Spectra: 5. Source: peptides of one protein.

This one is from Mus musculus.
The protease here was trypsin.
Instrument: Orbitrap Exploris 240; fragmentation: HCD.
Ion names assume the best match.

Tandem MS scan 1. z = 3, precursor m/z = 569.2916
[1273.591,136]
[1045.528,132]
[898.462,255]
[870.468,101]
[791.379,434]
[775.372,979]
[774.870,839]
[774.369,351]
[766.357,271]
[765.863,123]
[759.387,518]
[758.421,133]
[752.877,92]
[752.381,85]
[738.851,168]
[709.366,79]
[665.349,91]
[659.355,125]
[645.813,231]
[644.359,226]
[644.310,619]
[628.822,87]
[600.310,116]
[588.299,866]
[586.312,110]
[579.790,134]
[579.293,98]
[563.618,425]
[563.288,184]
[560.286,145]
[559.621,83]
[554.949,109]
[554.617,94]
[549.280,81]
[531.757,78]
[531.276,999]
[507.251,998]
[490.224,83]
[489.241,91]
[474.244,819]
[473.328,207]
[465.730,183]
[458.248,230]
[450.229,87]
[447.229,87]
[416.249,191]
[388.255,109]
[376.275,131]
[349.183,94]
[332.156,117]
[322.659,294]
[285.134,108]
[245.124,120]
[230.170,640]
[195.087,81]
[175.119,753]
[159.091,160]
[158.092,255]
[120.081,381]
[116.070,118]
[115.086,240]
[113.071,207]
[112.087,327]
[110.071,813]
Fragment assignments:
ion	m/z
b2	531.276
y5	507.251
y10(2+)	588.299
y8(2+)	474.244
H immonium	110.071
y1	175.119
intact tag	230.170
y6	644.310
b4	759.387
y7	791.379
precursor-NH3(3+)	563.618
F immonium	120.081
R-NH3 immonium	112.087
y6(2+)	322.659
y1-NH3	158.092
b5-NH3	898.462
y11(2+)	645.813
b5(2+)	458.248
b3	644.359
b1	416.249
precursor-H2O(3+)	563.288
y8-NH3(2+)	465.730
W immonium	159.091
y11-NH3	1273.591
y10-NH3(2+)	579.790
b6-NH3	1045.528
y2-NH3	245.124
y3-NH3	332.156
b7(2+)	600.310
a1	388.255
int FH	285.134
y10-H2O(2+)	579.293
y3	349.183
y5-H2O	489.241
b8(2+)	628.822
y4	450.229
y5-NH3	490.224
int HG	195.087
y9(2+)	531.757
Assignment: [TMT6plex]-WDLDRFHGTSSR [0.99]

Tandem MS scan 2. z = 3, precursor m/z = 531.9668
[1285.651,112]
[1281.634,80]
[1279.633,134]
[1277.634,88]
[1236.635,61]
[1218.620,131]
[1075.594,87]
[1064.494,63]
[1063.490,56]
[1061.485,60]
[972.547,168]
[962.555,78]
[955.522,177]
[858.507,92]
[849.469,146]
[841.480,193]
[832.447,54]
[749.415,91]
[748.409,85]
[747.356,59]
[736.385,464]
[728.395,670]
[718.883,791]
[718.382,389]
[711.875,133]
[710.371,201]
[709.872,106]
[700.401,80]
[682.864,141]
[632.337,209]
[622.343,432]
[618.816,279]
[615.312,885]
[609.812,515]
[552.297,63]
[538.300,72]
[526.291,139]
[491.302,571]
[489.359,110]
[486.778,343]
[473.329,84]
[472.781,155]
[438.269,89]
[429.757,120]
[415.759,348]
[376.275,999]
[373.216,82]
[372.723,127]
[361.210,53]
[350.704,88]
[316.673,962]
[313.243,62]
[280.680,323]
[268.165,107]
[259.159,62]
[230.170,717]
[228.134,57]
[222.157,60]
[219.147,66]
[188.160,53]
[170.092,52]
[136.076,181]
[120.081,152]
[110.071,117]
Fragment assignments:
ion	m/z
y1	376.275
b3(2+)	316.673
b3-NH3	615.312
intact tag	230.170
b4-NH3	728.395
y2	491.302
b8(2+)	609.812
y4	736.385
y3	622.343
y4-H2O	718.382
b6(2+)	486.778
b3	632.337
b5-NH3	841.480
b6-NH3	955.522
b6	972.547
y5	849.469
precursor-NH3(3+)	526.291
b8	1218.620
b5(2+)	429.757
b5	858.507
b4(2+)	373.216
y6	962.555
b7(2+)	552.297
b2(2+)	259.159
int LN	228.134
y5-NH3	832.447
b1	361.210
Assignment: [TMT6plex]-MRDILNMDK[TMT6plex] [0.99]

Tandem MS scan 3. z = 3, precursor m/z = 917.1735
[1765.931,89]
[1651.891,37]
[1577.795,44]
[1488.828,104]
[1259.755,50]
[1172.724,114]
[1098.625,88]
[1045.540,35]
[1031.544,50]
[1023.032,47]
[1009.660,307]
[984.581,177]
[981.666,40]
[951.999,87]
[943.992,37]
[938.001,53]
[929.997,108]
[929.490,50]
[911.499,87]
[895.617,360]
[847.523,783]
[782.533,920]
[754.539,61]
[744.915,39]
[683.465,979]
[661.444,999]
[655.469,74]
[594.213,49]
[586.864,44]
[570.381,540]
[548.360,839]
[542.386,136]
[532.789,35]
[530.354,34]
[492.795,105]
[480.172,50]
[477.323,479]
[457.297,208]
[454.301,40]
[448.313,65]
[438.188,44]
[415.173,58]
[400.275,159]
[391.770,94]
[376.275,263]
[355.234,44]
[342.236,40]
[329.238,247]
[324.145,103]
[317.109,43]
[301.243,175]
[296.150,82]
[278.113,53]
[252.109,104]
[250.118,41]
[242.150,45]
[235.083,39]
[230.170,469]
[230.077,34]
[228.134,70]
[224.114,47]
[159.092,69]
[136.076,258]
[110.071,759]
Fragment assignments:
ion	m/z
y4	661.444
b5	683.465
b6	782.533
y3	548.360
y5	847.523
H immonium	110.071
b4	570.381
y2	477.323
intact tag	230.170
b7	895.617
b8	1009.660
y1	376.275
Y immonium	136.076
b1	329.238
b3	457.297
y6	984.581
a1	301.243
b2	400.275
a4	542.386
b9	1172.724
y6(2+)	492.795
b12	1488.828
int NH	252.109
int HW	324.145
b14	1765.931
y7	1098.625
b15(2+)	951.999
precursor-NH3(3+)	911.499
int HW-CO	296.150
a5	655.469
int LN	228.134
W immonium	159.092
a6	754.539
int YNH	415.173
int NY	278.113
int YSND	480.172
b10	1259.755
int NH-CO	224.114
int AGL	242.150
int NHW	438.188
int AGLL	355.234
y11	1577.795
int SND	317.109
int NY-CO	250.118
a8	981.666
b13	1651.891
y3-H2O	530.354
int ND	230.077
Assignment: [TMT6plex]-VAGLLVLNYSNDYNHWLATK[TMT6plex] [0.99]

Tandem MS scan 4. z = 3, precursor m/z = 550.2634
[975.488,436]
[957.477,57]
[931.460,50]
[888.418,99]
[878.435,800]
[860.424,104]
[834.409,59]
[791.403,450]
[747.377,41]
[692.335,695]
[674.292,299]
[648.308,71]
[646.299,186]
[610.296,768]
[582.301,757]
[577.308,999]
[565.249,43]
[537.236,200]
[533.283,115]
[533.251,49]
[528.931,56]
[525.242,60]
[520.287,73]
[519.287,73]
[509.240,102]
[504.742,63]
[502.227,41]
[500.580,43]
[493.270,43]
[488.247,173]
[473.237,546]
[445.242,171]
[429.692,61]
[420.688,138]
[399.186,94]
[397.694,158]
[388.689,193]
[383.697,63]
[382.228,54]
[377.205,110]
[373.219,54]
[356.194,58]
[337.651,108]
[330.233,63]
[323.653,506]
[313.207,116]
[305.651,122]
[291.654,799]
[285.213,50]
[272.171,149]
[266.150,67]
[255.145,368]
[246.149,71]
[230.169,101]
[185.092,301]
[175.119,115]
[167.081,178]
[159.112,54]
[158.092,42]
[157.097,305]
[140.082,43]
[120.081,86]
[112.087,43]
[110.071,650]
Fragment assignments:
ion	m/z
y5	577.308
y8	878.435
b3-CH4SO	610.296
y6	692.335
H immonium	110.071
b2-CH4SO	473.237
y7	791.403
y9	975.488
y2-NH3	255.145
int PS-CO	157.097
int PS	185.092
b3	674.292
b2	537.236
a3	646.299
int PS-H2O	167.081
y9(2+)	488.247
y2	272.171
b5-H2O(2+)	420.688
y1	175.119
b1	377.205
b3(2+)	337.651
y8-H2O	860.424
a2	509.240
intact tag	230.169
int PSVD	399.186
F immonium	120.081
y4	520.287
b5(2+)	429.692
y3-NH3	356.194
y9-H2O	957.477
precursor-CH4SO(3+)	528.931
y3	373.219
R-NH3 immonium	112.087
b8(2+)	565.249
y1-NH3	158.092
Assignment: [TMT6plex]-M[Oxidation]C[Carbamidomethyl]HPSVDGFTPR [0.99]

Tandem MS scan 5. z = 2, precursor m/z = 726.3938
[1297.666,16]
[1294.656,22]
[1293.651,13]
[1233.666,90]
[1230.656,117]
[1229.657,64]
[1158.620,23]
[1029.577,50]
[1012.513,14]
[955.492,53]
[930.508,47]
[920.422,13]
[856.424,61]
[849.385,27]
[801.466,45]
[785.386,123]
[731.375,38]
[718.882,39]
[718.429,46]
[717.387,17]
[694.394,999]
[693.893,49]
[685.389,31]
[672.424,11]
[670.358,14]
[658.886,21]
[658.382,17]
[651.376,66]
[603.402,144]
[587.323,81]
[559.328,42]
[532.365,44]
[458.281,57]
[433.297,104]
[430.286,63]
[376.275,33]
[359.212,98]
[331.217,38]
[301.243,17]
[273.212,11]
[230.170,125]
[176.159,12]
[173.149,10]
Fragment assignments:
ion	m/z
precursor-CH4SO(2+)	694.394
y4	603.402
intact tag	230.170
b5-CH4SO	785.386
y2	433.297
b1	359.212
b3	587.323
a2	430.286
b6-CH4SO	856.424
b2	458.281
b7-CH4SO	955.492
y8-CH4SO	1029.577
y7-CH4SO	930.508
y5	718.429
y6-CH4SO	801.466
y3	532.365
a3	559.328
a1	331.217
y1	376.275
b5	849.385
precursor-H2O(2+)	717.387
b4-CH4SO	670.358
b8-CH4SO	1012.513
b6	920.422
Assignment: [TMT6plex]-EVEM[Oxidation]DAVGK[TMT6plex] [0.99]

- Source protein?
  Carbamoyl-phosphate synthase [ammonia], mitochondrial (Cps1, Q8C196).

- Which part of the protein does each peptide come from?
  VAGLLVLNYSNDYNHWLATK (128-147), WDLDRFHGTSSR (776-787), MCHPSVDGFTPR (815-826), MRDILNMDK (881-889), EVEMDAVGK (1175-1183).

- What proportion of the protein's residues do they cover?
  The covered part amounts to 62 of 1500 residues (4%).